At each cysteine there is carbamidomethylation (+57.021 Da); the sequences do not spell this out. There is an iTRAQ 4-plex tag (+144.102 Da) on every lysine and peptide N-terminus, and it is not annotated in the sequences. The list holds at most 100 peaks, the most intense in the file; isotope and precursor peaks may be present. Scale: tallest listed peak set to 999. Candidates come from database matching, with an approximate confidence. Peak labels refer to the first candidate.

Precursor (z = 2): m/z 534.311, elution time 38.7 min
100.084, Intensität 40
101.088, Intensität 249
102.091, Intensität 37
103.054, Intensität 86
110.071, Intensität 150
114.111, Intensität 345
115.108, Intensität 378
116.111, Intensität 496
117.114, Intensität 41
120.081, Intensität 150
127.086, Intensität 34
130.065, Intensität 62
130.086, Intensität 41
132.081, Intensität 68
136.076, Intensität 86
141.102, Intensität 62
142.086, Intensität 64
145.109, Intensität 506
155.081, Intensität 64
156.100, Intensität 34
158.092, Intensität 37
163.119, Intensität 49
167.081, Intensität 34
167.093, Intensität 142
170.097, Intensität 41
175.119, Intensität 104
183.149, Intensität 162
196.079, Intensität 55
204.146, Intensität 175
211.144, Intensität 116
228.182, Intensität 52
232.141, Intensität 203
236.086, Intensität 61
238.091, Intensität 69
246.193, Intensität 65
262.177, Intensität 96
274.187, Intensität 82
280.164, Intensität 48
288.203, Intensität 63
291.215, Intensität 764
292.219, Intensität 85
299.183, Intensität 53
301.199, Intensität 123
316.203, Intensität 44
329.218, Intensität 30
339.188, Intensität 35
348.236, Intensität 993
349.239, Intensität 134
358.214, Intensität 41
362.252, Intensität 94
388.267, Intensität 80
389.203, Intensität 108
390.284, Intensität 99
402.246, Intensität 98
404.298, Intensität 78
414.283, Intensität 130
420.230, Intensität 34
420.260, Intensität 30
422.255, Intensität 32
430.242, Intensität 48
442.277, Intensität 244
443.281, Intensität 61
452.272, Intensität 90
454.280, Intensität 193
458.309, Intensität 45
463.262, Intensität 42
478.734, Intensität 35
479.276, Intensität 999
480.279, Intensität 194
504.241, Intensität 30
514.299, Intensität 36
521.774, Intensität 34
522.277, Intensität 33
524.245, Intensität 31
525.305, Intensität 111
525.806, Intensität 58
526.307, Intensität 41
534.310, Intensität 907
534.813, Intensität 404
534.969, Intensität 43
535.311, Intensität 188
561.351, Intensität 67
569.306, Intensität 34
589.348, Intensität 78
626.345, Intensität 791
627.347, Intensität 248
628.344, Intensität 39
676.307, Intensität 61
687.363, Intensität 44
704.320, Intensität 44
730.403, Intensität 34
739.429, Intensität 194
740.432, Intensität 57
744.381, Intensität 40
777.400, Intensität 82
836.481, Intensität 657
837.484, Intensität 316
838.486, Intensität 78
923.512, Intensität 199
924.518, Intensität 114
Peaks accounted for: 291.215 [y1], 348.236 [y2], 479.276 [y3], 626.345 [y4], 739.429 [y5], 836.481 [y6], 232.141 [b1], 442.277 [b3], 589.348 [b4], 777.400 [b6], 274.187 [y1-17], 204.146 [a1], 301.199 [a2], 414.283 [a3], 561.351 [a4], 525.305 [parent-18(2+)], 534.310 [parent(2+)], 183.149 [int PL-28], 211.144 [int PL], 358.214 [int PLF], 120.081 [imm F], 145.109 [cleaved tag], 114.111 [reporter ion], 115.108 [reporter ion], 116.111 [reporter ion], 117.114 [reporter ion], 292.219 [y1 13C], 349.239 [y2 13C], 443.281 [b3 13C], 480.279 [y3 13C], 525.806 [parent-18(2+) 13C], 526.307 [parent-18(2+) 13C2], 534.813 [parent(2+) 13C], 535.311 [parent(2+) 13C2], 627.347 [y4 13C], 740.432 [y5 13C], 837.484 [y6 13C], 838.486 [y6 13C2]
First choice: SPLFMGK
P(correct): 0.95
PTMs: only the fixed ones | Backbone bonds with an ion: 6 of 6 | Taxon: Homo sapiens | Neutral mass: 1066.607 Da

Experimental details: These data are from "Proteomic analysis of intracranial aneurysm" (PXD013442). Sampled organism(s): Homo sapiens. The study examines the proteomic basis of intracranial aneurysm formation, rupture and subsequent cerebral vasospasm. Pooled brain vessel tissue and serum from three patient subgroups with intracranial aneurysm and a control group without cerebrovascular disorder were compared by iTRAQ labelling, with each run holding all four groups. Sample details: material: brain vessel tissue; groups in itraq mix: control and three intracranial aneurysm subgroups (pooled). Proteins were proteolysed with trypsin. MS2 spectra: HCD, acquired on LTQ Orbitrap.